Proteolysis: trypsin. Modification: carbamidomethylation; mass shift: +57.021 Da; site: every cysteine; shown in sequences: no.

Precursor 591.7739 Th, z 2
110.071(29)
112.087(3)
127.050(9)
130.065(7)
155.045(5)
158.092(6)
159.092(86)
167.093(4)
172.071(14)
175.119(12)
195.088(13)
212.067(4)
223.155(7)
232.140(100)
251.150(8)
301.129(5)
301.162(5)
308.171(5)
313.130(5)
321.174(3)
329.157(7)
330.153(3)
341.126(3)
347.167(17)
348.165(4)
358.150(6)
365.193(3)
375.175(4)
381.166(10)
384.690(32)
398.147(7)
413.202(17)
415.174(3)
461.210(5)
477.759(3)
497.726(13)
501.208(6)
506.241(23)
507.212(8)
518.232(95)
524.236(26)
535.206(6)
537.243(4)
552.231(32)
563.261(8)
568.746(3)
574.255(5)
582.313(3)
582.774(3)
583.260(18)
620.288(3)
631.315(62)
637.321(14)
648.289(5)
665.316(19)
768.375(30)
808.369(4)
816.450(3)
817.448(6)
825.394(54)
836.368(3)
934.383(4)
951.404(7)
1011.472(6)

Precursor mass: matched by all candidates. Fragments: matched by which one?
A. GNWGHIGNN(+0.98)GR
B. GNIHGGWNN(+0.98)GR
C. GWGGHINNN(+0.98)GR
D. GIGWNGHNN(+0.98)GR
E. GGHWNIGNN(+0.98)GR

A. Matched b and y ions stand at 19 for A, 11 for B, 11 for C, 7 for D and 11 for E.

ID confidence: firm
Ions assigned:
- y1, 175.119
- y2, 232.140
- y3, 347.167
- y4, 461.210
- y5, 518.232
- y6, 631.315
- y7, 768.375
- y7(2+), 384.690
- y8, 825.394
- y8(2+), 413.202
- y9, 1011.472
- y9(2+), 506.241
- y10(2+), 563.261
- b2, 172.071
- b3, 358.150
- b4, 415.174
- b5, 552.231
- b6, 665.316
- b9, 951.404
- y1-17, 158.092
- y3-18, 329.157
- y5-17, 501.208
- y8-17, 808.369
- y9-17(2+), 497.726
- b2-17, 155.045
- b3-17, 341.126
- b4-17, 398.147
- b5-17, 535.206
- b6-17, 648.289
- b9-17, 934.383
- a3, 330.153
- a5, 524.236
- a6, 637.321
- parent-18(2+), 582.774
- parent-17(2+), 583.260
- internal GH-28, 167.093
- internal GH, 195.088
- internal HI-28, 223.155
- internal HI, 251.150
- internal NW, 301.129
- internal GHI, 308.171
- internal GHIG, 365.193
- internal WGH, 381.166
- imm(H), 110.071
- imm(R-17), 112.087
- imm(W), 159.092